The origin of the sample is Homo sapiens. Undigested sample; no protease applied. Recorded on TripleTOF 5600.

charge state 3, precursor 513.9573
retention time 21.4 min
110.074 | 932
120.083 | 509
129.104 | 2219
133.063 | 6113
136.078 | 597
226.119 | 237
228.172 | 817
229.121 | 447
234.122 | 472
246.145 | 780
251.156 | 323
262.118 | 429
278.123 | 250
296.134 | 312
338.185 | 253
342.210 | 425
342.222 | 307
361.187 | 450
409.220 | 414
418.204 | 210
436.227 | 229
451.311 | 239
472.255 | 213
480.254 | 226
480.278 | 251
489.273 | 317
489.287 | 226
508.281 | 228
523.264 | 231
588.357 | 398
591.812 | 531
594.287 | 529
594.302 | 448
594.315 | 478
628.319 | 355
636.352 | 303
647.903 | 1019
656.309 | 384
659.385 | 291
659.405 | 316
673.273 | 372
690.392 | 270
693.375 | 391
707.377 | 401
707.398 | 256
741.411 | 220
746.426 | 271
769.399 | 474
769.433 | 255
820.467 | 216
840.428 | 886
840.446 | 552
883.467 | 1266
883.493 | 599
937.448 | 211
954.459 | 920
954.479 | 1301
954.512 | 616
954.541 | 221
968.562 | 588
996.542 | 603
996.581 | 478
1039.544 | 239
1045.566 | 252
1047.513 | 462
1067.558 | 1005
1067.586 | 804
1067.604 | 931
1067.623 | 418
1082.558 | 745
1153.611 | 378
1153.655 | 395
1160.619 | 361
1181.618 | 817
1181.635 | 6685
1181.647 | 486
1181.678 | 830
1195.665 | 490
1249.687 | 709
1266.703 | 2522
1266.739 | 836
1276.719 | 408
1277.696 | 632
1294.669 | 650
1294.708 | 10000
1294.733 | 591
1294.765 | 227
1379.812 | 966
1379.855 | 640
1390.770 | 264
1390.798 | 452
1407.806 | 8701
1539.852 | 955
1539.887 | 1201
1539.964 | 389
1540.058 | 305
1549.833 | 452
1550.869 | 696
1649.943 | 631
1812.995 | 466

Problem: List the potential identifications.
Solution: VKNFVASHIANILN (0.99)

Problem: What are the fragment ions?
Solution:
imm. H 110.074
imm. F 120.083
y1 133.063
b2 228.172
y2-NH3 229.121
y2 246.145
int(NF) 262.118
int(ASH) 296.134
int(SHI) 338.185
b3 342.210
int(NFV) 361.187
int(ASHI) 409.220
b4-NH3 472.255
b4 489.287
p-NH3+++ 508.281
b5 588.357
b6 659.385
b7 746.426
b8 883.467
b9 996.581
b10 1067.604
a11 1153.655
y11-NH3 1181.635
b11 1181.647
a12 1266.739
b12-H2O 1276.719
b12-NH3 1277.696
y12-H2O 1294.708
b12 1294.733
b13-NH3 1390.798
b13 1407.806

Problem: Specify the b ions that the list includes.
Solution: b2, b3, b4, b5, b6, b7, b8, b9, b10, b11, b12 and b13.

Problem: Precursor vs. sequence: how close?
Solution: m/z calculated: 513.9596. Resulting error: -4.4 ppm.